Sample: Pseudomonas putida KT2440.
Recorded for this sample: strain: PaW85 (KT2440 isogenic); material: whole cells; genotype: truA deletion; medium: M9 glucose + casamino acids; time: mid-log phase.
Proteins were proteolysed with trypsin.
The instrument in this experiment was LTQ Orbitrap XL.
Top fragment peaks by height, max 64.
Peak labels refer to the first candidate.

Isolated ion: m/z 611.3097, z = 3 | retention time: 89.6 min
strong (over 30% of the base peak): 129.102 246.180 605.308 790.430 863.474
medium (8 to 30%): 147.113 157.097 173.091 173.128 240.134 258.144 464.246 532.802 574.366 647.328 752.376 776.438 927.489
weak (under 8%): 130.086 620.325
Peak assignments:
y1 +K	147.113
y2 +V	246.180
y6	620.325
y8 +GI	790.430
y9 +H	927.489
y9 2+	464.246
y14 2+	752.376
y1-H2O	129.102
y1-NH3	130.086
y5-H2O 2+	258.144
a2	173.091
precursor-H2O 3+	605.308
Top hit: EAKESFNVHGISTGEVK
How sure: 90%
Mods: none; Formula: C79H126N22O28; Calculated mass: 1830.9112 Da; Bonds covered: 6 of 16; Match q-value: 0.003; Observed mass: 1830.907 Da